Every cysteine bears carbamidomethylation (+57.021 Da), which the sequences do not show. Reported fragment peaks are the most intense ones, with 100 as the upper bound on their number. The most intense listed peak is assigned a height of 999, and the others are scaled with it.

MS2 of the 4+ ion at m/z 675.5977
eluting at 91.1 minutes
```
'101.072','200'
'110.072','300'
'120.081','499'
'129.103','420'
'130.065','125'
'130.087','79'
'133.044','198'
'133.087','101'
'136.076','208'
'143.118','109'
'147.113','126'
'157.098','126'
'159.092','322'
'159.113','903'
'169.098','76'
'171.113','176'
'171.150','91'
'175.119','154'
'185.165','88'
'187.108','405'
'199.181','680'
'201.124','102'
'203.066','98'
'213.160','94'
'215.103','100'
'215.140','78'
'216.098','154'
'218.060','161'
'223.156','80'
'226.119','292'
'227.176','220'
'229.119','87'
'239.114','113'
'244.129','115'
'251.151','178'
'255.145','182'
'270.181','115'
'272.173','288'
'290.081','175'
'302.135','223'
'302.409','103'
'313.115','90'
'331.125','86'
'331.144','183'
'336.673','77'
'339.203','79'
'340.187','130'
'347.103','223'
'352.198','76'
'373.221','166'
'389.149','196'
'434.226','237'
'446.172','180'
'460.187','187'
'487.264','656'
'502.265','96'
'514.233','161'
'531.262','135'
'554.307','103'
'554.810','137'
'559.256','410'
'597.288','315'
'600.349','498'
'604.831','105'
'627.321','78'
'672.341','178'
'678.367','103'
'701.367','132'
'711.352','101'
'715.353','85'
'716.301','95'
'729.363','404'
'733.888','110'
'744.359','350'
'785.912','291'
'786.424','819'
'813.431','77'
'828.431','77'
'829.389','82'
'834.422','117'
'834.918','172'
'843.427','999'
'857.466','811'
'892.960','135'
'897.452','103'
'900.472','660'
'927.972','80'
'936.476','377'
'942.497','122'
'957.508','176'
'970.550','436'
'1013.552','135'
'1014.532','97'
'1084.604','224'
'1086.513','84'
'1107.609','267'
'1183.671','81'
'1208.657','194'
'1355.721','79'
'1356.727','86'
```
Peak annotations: 175.119 (y1 +R) | 272.173 (y2 +P) | 373.221 (y3 +T) | 487.264 (y4 +N) | 600.349 (y5 +I) | 786.424 (y6 +W) | 857.466 (y7 +A) | 970.550 (y8 +L) | 1107.609 (y9 +H) | 554.307 (y9 2+) | 1208.657 (y10 +T) | 604.831 (y10 2+) | 1355.721 (y11 +F) | 678.367 (y11 2+) | 785.912 (y13 2+ +SQ) | 843.427 (y14 2+ +D) | 892.960 (y15 2+ +V) | 936.476 (y16 2+ +S) | 171.113 (b2 +LG) | 331.144 (b3 +C) | 460.187 (b4 +E) | 559.256 (b5 +V) | 672.341 (b6 +L) | 729.363 (b7 +G) | 828.431 (b8 +V) | 1014.532 (b10 +SV) | 255.145 (y2-NH3) | 733.888 (y12-NH3 2+) | 834.422 (y14-H2O 2+) | 834.918 (y14-NH3 2+) | 927.972 (y16-NH3 2+) | 711.352 (b7-H2O) | 897.452 (b9-H2O) | 143.118 (a2) | 531.262 (a5) | 701.367 (a7) | 129.103 (int GV-CO) | 157.098 (int GV) | 159.113 (int VS-CO) | 169.098 (int VS-H2O) | 185.165 (int VL-CO) | 187.108 (int VS) | 201.124 (int EV-CO) | 203.066 (int DS) | 213.160 (int VL) | 215.103 (int VD) | 216.098 (int SQ) | 218.060 (int GC) | 223.156 (int HL-CO) | 226.119 (int GVS-H2O) | 229.119 (int EV) | 239.114 (int TH) | 244.129 (int GVS) | 251.151 (int HL) | 270.181 (int VLG) | 290.081 (int CE) | 302.135 (int SVD) | 313.115 (int DSQ-H2O) | 331.125 (int DSQ) | 347.103 (int GCE) | 352.198 (int THL) | 389.149 (int CEV) | 446.172 (int GCEV) | 101.072 (immonium Q) | 110.072 (immonium H) | 120.081 (immonium F) | 133.044 (immonium C(cam)) | 159.092 (immonium W) | 554.810 (y9 2+ isotope) | 1356.727 (y11 isotope)
Interpretation: LGCEVLGVSVDSQFTHLAWINTPR
Match confidence: high
Close rivals: none found
Mods: only the fixed ones | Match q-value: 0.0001 | From protein: Peroxiredoxin-2 (PRDX2, P32119) | Protein positions: 68-91 | Organism: Homo sapiens | Stretches of unproven order: L1-G2, S12-Q13
Apparently also in the isolation window: IISSDRDLLAVVFYGTEK/3 at m/z 676.04, with 147.113 (y1) | 227.176 (b2) | 434.226 (y4) | 597.288 (y5) | 744.359 (y6) | 942.497 (y8) | 1084.604 (b10) | 1183.671 (b11)

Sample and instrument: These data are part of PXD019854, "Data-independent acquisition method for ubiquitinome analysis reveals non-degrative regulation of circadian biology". Organism of origin: Homo sapiens. The sample: strain: U2OS; material: cells; treatment: MG132 (proteasome inhibitor); dose: 10 µM; time: 4 h; medium: DMEM with 10% fetal bovine serum; extract: diGly (K-ε-GG) antibody enrichment; fraction: pool P1. The protein sample was treated with trypsin for digestion. Spectra from Q Exactive, fragmentation method HCD.